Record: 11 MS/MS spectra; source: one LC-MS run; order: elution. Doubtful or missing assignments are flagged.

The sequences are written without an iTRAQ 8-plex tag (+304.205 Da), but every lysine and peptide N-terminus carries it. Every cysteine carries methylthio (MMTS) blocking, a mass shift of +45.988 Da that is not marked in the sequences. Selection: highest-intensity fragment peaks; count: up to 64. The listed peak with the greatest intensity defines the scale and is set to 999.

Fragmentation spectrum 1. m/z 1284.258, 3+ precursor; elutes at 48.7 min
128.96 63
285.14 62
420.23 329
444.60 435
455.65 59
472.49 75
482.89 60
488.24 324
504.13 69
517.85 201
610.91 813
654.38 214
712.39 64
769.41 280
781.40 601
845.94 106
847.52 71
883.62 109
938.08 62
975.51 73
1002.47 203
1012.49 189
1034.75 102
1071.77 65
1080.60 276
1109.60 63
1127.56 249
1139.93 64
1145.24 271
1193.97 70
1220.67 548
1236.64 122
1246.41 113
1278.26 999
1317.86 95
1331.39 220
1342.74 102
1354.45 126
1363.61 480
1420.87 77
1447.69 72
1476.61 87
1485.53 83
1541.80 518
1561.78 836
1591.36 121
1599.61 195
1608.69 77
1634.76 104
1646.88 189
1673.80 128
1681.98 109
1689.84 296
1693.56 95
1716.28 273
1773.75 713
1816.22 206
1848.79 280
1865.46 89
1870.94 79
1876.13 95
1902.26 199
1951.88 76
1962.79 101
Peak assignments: b1 420.23; y4 488.24; y7^2+ 517.85; y9^2+ 610.91; b3 654.38; b4 769.41; y12^2+ or b11^2+ 781.40; y16^2+ 938.08; y18^2+ 1002.47; b6 1012.49; y7 1034.75; b7-17 1109.60; y9 1220.67; y23^2+ 1246.41; precursor-18^3+ 1278.26; y25^2+ 1363.61; y28^2+ 1541.80; y12 1561.78; y29^2+ 1599.61; y30^2+ 1634.76; y14 1689.84; y31^2+ 1716.28; b14 1848.79
Ranked matches:
  DYAN[Deamidated]NENSFSNMGVAGGQGAPEDGEGGKPSER	highly likely
Monoisotopic mass: 3849.7598 Da
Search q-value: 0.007

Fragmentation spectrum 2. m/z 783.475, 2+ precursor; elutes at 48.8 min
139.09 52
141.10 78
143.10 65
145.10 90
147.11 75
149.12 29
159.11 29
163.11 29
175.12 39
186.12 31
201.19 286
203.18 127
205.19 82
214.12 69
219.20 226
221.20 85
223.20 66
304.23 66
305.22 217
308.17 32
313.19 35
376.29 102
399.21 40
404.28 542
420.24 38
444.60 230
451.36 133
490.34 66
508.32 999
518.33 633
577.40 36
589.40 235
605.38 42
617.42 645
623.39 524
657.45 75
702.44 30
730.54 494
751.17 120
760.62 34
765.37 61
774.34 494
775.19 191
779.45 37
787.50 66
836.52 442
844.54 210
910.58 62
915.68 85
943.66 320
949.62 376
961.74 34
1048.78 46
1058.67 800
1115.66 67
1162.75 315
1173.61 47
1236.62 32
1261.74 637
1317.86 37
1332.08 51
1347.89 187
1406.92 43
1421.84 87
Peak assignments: a1 376.29; b1 404.28; y1 451.36; y2 508.32; b2 518.33; a3 589.40; y3-18 605.38; b3 617.42; y3 623.39; a4 702.44; b4 730.54; precursor-18^2+ 774.34; y5 779.45; b5 787.50; y6 836.52; b6 844.54; a7 915.68; b7 943.66; y7 949.62; y8 1048.78; b8 1058.67; b9 1115.66; y9 1162.75
Ranked matches:
  VNVIGGVN[Deamidated]GK	almost certain
Monoisotopic mass: 1564.9398 Da
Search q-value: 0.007

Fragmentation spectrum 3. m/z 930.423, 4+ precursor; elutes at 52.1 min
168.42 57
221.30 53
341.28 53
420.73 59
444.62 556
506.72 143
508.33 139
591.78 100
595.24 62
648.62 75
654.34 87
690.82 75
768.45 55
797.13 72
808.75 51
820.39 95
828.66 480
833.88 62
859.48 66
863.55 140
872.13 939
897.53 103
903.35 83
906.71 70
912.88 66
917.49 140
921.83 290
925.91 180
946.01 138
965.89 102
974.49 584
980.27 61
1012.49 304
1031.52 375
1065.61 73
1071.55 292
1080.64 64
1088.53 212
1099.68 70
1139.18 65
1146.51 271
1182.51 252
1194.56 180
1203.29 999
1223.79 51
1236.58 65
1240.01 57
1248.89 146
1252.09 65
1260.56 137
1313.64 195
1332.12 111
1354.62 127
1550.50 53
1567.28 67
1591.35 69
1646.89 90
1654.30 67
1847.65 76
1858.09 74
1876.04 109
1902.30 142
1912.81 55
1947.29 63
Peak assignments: b6^2+ 506.72; y2 508.33; b3 654.34; b4 768.45; b12^2+ or y13^2+ 828.66; y14-18^2+ 863.55; y14^2+ 872.13; precursor-18^4+ 925.91; y15^2+ or y24^3+ 946.01; y16-18^2+ or y16-17^2+ 965.89; y16^2+ 974.49; b6 1012.49; b16^2+ 1031.52; a7 or y27^3+ 1071.55; b18^2+ 1088.53; b7 1099.68; y19^2+ 1146.51; b8-18 1182.51; y20^2+ 1203.29; y9 1223.79; b9 1313.64
Ranked matches:
  DSFNN[Deamidated]ESTLNNNDGFSGGYRPSEEGDTGK picked at isotope +1	more likely than not
  DSFN[Deamidated]NESTLNNNDGFSGGYRPSEEGDTGK picked at isotope +1	less likely

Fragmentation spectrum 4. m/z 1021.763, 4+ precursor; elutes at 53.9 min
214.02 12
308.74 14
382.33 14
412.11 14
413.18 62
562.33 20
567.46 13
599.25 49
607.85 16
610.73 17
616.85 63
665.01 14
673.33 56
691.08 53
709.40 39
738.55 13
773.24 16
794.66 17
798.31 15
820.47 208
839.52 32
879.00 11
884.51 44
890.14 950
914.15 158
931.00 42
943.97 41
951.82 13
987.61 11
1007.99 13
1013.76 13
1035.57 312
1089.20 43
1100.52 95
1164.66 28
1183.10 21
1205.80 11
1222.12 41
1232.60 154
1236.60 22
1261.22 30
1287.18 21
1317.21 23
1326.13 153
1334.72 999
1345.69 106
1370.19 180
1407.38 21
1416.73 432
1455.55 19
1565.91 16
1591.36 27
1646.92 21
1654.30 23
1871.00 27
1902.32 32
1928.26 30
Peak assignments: b9^2+ 616.85; b10^2+ 673.33; b5 820.47; y5 839.52; y18^3+ 890.14; y19^3+ 914.15; y13^2+ 1035.57; y24^3+ 1089.20; y14^2+ 1100.52; y15^2+ 1164.66; y16^2+ 1222.12; b9 1232.60; y18-17^2+ or y18-18^2+ 1326.13; y18^2+ 1334.72; b10 1345.69; y19^2+ 1370.19; b11 1416.73
Ranked matches:
  GNWGTPADEIAPENEEPINETEKN[Deamidated]TSAEK	about even
  GNWGTPADEIAPENEEPIN[Deamidated]ETEKNTSAEK	less likely

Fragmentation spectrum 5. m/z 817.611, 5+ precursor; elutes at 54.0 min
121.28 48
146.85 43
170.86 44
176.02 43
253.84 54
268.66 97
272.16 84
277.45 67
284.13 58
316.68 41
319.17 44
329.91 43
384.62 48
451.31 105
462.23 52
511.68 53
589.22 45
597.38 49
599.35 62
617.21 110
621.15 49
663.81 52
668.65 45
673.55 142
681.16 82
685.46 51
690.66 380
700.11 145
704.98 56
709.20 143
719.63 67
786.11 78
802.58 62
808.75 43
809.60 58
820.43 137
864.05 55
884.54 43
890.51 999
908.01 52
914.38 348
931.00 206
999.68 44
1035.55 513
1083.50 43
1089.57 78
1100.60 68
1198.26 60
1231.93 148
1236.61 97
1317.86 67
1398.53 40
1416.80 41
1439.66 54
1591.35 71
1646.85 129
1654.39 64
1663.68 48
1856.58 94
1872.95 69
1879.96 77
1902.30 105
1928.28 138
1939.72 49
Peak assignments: y1 451.31; b9^2+ 617.21; b10^2+ 673.55; b11^2+ 709.20; b5 820.43; y18^3+ 890.51; y13^2+ 1035.55; b11 1416.80
Ranked matches:
  GNWGTPADEIAPENEEPIN[Deamidated]ETEKNTSAEK	less likely
  GNWGTPADEIAPENEEPINETEKN[Deamidated]TSAEK	less likely
  GNWGTPADEIAPEN[Deamidated]EEPINETEKNTSAEK	less likely

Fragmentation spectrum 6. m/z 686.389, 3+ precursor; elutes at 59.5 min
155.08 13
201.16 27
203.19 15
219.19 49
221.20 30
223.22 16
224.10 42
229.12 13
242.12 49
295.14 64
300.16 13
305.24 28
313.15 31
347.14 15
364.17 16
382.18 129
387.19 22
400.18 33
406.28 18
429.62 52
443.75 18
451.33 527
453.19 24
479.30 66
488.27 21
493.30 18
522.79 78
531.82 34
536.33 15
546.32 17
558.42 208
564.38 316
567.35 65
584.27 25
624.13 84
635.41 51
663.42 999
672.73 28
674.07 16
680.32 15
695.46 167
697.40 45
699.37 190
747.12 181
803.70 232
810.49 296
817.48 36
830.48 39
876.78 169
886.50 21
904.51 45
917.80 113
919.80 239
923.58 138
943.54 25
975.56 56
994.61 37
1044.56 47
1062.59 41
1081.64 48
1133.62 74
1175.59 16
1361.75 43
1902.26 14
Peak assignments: b1 406.28; y1 451.33; b8-18^2+ 479.30; b8^2+ 488.27; b2 493.30; b9-18^2+ 522.79; b9^2+ 531.82; a3 536.33; b10-18^2+ 558.42; y2 or b3 564.38; b10^2+ 567.35; b11^2+ 624.13; a4 635.41; b4 663.42; y3 695.46; y11^2+ 697.40; y12^2+ or b13^2+ 747.12; b14^2+ 803.70; y4 810.49; b6 817.48; b7-18 886.50; b7 904.51; y5 923.58; b8 975.56; y6 994.61; b9-18 1044.56; b9 1062.59; y7 1081.64; b10 1133.62; b12 1361.75
Ranked matches:
  TSAVPGSASALDMIK picked at isotope +1	almost certain
Monoisotopic mass: 2055.1496 Da

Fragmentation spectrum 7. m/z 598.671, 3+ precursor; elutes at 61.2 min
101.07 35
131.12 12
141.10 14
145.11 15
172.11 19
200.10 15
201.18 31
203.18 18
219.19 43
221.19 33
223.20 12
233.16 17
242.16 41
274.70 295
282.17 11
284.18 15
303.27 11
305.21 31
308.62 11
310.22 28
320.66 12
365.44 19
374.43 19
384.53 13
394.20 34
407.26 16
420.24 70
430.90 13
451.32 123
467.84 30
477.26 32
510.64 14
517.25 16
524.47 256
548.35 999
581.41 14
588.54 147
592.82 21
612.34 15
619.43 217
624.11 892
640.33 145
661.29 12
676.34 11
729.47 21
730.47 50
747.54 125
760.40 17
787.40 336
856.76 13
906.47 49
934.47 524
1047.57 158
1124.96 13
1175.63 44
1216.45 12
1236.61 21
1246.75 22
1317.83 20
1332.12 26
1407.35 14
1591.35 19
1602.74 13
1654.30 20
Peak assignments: y2^2+ 274.70; y3^2+ 310.22; b4^2+ 394.20; b1 420.24; y1 451.32; b5^2+ 467.84; b2 477.26; b6^2+ 524.47; y2 548.35; b7^2+ 588.54; precursor-18^3+ 592.82; y3 619.43; b8^2+ 624.11; b3 640.33; y4-18 729.47; y4-17 730.47; y4 747.54; b4 787.40; a5 906.47; b5 934.47; b6 1047.57; b7 1175.63; b8 1246.75; y8 1317.83
Ranked matches:
  N[Deamidated]GYFFIQAPK	almost certain
Monoisotopic mass: 1792.9973 Da
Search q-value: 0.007

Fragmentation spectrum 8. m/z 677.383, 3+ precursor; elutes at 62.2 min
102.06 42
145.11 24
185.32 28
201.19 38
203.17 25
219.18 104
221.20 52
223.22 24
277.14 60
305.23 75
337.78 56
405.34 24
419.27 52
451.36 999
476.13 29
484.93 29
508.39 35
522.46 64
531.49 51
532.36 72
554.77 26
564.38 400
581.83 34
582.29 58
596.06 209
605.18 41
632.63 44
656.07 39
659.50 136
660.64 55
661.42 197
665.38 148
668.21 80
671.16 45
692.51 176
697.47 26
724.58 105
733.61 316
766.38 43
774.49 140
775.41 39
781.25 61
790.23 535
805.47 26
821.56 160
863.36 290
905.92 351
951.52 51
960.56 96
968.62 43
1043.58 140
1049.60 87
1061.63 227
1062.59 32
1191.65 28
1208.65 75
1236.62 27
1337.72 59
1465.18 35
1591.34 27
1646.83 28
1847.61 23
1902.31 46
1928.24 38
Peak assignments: b1 419.27; y1 451.36; y5^2+ 484.93; b7-18^2+ 522.46; b7^2+ 531.49; b2 532.36; y2 564.38; b8-18^2+ 596.06; b3 661.42; precursor-18^3+ 671.16; y3 692.51; b10-18^2+ 724.58; b10^2+ 733.61; b4 774.49; b4 13C 775.41; b11^2+ 790.23; y4 821.56; y5-17 951.52; b6 960.56; y5 968.62; b7-18 1043.58; b7 1061.63; b7 13C 1062.59; b8-17 1191.65; b8 1208.65; b9 1337.72
Ranked matches:
  NIELEGTFEQIK picked at isotope +1	almost certain
Monoisotopic mass: 2028.1353 Da
Protein's organism: Vitis vinifera

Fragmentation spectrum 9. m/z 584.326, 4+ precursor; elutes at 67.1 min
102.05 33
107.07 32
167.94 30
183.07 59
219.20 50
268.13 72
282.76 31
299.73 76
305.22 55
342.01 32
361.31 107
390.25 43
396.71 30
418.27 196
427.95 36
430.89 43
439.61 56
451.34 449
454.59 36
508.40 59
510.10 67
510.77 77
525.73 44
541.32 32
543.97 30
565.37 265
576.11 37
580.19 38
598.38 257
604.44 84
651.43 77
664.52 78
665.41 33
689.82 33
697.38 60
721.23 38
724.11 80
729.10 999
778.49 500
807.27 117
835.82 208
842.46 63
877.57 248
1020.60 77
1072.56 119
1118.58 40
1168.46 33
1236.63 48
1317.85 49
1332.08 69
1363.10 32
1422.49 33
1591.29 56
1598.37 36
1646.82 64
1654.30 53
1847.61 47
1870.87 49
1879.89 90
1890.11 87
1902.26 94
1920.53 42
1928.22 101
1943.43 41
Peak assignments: y2^2+ 299.73; b4^2+ 361.31; b1 418.27; y1 451.34; b2 565.37; y2 598.38; b3 664.52; b3 13C 665.41; y10^2+ 729.10; b5 or y11^2+ 778.49; y12^2+ 807.27; y13^2+ 835.82; y4 842.46; b6 877.57; y6 1072.56
Ranked matches:
  IFVGGVPSTVTEDEFK picked at isotope +1	almost certain
Monoisotopic mass: 2332.2776 Da

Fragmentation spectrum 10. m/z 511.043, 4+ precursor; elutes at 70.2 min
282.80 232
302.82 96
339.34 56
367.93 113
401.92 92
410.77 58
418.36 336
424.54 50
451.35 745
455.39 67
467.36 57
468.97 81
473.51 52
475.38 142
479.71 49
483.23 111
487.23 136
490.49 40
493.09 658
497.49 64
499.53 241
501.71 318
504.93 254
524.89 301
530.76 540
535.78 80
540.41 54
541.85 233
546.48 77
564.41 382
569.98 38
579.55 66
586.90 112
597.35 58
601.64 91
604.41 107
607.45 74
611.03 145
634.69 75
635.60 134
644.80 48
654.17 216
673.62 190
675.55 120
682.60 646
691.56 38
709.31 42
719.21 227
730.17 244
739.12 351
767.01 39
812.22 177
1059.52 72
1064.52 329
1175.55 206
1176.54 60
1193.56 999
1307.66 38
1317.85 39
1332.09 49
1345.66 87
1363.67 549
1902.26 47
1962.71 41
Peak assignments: y2^2+ 282.80; b2^2+ 302.82; y3^2+ 339.34; y4^2+ 367.93; b4^2+ 410.77; b1 418.36; y5^2+ 424.54; y1 451.35; b5^2+ 475.38; y2 564.41; b7^2+ 597.35; b2 604.41; y8^2+ 611.03; b8-18^2+ 644.80; b8^2+ 654.17; b9-18^2+ 673.62; y9^2+ 675.55; b9^2+ 682.60; b3 691.56; y10^2+ 719.21; b10-18^2+ 730.17; b10^2+ 739.12; y11^2+ 812.22; b6 1064.52; b7-18 1175.55; b7-18 13C 1176.54; b7 1193.56; b9-18 1345.66; b9 1363.67
Ranked matches:
  IWSEEDELGILK picked at isotope +1	almost certain
Monoisotopic mass: 2039.1400 Da

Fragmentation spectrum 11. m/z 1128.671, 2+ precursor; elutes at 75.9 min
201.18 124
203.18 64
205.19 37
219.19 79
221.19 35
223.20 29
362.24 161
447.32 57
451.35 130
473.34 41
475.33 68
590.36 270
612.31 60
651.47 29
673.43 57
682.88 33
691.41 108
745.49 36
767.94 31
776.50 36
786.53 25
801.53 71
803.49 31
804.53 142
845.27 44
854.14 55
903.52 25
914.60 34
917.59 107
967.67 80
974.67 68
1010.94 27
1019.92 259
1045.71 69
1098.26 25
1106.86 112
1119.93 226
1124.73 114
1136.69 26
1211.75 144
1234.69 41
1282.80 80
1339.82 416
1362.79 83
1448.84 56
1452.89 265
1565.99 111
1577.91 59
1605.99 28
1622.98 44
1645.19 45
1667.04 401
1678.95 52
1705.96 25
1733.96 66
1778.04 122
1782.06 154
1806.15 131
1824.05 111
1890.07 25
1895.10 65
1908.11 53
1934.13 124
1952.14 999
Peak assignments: none made
Ranked matches: unidentified

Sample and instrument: The biological source of the sample is Vitis vinifera. The study examines how RNAi knockdown of the grape ASR gene VvMSA affects the nuclear proteome of embryogenic cells. Nuclear proteins from wild-type and VvMSA-RNAi cells, four biological replicates each, were split into three sequential extraction fractions. Each fraction set was compared by iTRAQ 8-plex after SCX peptide fractionation. Nuclei isolated; sequential NaCl, H2SO4 and SDS nuclear protein extraction; trypsin digestion; iTRAQ 8-plex labelling; SCX fractionation into 8 master fractions; nano-LC C18 on LTQ-Orbitrap Velos with CID and HCD data-dependent acquisition. Conditions of this sample: strain: 41B embryogenic cell line; material: nuclei of embryogenic suspension cells; medium: half-strength MS medium with glycerol, maltose and naphthoxyacetic acid; extract: NaCl fraction (nucleosolic proteins); itraq mix: wild type (4 channels) and VvMSA-RNAi (4 channels). For digestion, trypsin was used. Spectra were acquired on LTQ Orbitrap Velos. Fragment m/z values are accurate only to about 0.5.